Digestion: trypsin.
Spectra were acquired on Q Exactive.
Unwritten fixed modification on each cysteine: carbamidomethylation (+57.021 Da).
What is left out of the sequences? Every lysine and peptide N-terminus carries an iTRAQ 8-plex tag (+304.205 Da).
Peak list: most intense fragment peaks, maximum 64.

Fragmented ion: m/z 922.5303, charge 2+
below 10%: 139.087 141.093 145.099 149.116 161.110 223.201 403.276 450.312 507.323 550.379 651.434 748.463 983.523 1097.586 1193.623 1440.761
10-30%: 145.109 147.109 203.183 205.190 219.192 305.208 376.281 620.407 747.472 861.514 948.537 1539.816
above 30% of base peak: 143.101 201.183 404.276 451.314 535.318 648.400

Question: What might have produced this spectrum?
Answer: VMLVNSMNTVK
Assignment confidence: 99%
Runners-up: -

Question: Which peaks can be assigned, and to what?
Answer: tag ion (305.208) | a1 (376.281) | b1 (404.276) | y1 (451.314) | a2 (507.323) | b2 (535.318) | y2 (550.379) | a3 (620.407) | b3 (648.400) | y3 (651.434) | b4 (747.472) | y4-NH3 (748.463) | b5 (861.514) | b6 (948.537) | y6 (983.523) | y7 (1097.586) | b8 (1193.623) | y10 (1440.761)

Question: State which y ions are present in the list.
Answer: y1, y2, y3, y6, y7 and y10.

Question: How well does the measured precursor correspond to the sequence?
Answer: Compared with the calculated m/z (922.5333), the error amounts to -3.3 ppm.

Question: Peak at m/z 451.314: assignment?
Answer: That peak, m/z 451.314, is y1: the last residue (K), charge 1+.

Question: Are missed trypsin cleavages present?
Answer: Missed cleavages: none.